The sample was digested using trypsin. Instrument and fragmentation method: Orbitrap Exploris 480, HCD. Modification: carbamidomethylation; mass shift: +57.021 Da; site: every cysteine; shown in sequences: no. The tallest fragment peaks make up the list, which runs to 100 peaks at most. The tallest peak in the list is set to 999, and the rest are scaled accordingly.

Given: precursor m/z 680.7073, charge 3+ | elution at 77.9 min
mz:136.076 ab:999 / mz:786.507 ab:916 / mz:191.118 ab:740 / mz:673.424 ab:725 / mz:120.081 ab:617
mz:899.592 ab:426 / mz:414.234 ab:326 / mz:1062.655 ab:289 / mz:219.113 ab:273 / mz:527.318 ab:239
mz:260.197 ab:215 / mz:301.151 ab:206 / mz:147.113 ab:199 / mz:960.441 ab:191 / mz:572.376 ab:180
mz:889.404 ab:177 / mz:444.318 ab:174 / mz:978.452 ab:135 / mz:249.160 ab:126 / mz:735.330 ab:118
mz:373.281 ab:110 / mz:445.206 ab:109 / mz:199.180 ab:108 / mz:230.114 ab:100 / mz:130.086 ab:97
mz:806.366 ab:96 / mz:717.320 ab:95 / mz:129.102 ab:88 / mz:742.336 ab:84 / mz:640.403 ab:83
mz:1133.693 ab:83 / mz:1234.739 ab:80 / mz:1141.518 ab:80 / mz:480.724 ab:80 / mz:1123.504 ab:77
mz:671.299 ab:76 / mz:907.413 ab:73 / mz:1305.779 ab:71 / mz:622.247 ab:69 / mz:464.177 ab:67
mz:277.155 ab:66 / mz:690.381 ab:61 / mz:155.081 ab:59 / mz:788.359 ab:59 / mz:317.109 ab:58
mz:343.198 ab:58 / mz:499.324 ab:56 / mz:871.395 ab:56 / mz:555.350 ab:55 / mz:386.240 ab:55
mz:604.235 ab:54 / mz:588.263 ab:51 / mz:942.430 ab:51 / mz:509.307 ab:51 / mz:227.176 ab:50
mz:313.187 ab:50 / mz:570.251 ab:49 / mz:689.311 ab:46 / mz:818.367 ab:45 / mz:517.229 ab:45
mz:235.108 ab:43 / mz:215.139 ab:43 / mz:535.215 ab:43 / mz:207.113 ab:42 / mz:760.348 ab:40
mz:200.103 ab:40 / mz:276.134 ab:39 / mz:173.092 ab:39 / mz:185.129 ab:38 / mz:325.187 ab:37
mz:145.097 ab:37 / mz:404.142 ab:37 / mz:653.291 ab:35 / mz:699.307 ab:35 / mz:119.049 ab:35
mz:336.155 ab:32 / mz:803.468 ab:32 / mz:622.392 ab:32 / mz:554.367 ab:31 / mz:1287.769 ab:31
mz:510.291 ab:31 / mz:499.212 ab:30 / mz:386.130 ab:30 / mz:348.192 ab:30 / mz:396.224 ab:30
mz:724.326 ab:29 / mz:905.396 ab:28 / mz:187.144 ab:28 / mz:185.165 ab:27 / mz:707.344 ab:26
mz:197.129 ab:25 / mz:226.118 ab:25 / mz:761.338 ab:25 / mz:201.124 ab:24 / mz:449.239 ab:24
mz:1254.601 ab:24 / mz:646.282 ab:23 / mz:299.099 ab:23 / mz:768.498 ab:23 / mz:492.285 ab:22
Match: AFGGSDSLATAYIITQAILK [0.99]
Formula: C93H150N22O29
Precursor mass error: +3.0 ppm
Matched intensity: 83%
Cleavages seen: 16 of 19
Observed mass: 2039.100 Da
Stretches of unproven order: A1-F2, G4-D6
Annotation:
ion	m/z
F immonium	120.081
y1-H2O	129.102
y1-NH3	130.086
Y immonium	136.076
int AT-CO	145.097
y1	147.113
int AT-H2O	155.081
int AT	173.092
int LA	185.129
y3^2	187.144
a2	191.118
int IT-H2O	197.129
int II-CO	199.180
int QA	200.103
int SL	201.124
int AY-CO	207.113
int IT	215.139
b2	219.113
int II	227.176
int TQ	230.114
int AY	235.108
int YI-CO	249.160
y2	260.197
b3	276.134
int YI	277.155
int TQA	301.151
int QAI	313.187
int GGSD	317.109
int ITQ-H2O	325.187
int TAY	336.155
int ITQ	343.198
int AYI	348.192
y3	373.281
int ITQA	414.234
y4	444.318
int TAYI	449.239
b6	535.215
y5-NH3	555.350
y5	572.376
b7-H2O	604.235
b7	622.247
y6	673.424
b8-H2O	717.320
b8	735.330
y7-H2O	768.498
y7	786.507
b9-H2O	788.359
b9	806.366
b10-H2O	889.404
y8	899.592
b10	907.413
b11-H2O	960.441
b11	978.452
y9	1062.655
b12-H2O	1123.504
y10	1133.693
b12	1141.518
y11	1234.739
b13	1254.601
y12-H2O	1287.769
y12	1305.779